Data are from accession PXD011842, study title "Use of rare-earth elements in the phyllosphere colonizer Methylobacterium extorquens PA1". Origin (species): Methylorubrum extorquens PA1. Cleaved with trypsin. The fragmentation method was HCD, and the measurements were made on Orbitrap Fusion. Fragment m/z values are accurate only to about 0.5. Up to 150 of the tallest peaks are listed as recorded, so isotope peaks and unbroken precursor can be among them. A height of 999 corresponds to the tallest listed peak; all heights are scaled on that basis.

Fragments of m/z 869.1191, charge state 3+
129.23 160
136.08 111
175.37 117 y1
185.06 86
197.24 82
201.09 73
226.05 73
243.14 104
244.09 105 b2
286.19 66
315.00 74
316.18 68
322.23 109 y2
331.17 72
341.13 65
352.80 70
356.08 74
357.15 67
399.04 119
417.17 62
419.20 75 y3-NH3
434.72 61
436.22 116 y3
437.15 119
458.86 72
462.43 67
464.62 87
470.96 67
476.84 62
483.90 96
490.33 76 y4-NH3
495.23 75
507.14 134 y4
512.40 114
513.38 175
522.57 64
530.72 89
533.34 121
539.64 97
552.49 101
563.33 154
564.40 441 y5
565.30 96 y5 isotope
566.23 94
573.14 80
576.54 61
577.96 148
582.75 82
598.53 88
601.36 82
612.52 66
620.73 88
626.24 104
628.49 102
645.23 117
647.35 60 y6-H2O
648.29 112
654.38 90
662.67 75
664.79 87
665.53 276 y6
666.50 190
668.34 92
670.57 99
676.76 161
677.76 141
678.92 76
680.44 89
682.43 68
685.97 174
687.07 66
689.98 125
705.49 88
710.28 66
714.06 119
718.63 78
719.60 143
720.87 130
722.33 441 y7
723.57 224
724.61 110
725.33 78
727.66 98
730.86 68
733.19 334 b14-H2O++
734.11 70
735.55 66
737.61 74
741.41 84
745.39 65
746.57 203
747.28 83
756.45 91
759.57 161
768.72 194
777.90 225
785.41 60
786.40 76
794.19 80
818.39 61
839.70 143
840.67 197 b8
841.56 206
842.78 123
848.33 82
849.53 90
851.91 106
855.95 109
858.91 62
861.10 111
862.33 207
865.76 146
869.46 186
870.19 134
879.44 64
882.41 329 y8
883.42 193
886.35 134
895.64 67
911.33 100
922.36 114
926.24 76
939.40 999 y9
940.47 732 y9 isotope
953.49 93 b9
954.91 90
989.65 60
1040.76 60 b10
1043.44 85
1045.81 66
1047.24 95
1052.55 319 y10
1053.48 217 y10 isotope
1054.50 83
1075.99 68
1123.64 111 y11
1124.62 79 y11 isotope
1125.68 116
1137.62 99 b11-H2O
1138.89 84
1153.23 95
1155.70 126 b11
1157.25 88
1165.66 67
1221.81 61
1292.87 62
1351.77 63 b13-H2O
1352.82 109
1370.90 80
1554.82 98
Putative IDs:
1. DKLGANQLISDLTLALGC[Carbamidomethyl]GTGANFR (prob. 0.99)
Modified residues: carbamidomethylation on C18; Chemical formula: C111H185N33O37S; Theoretical neutral mass: 2604.3330 Da; Error: +1.0 ppm; Share of listed intensity explained: 32%; Backbone bonds with an ion: 16 of 24; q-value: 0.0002; Protein match: DNA topoisomerase 4 subunit B (parE, A0AAX3WA19); Taxon: Methylorubrum extorquens; Residues the ladder does not order: D1-K2, L3-L8, L12-L14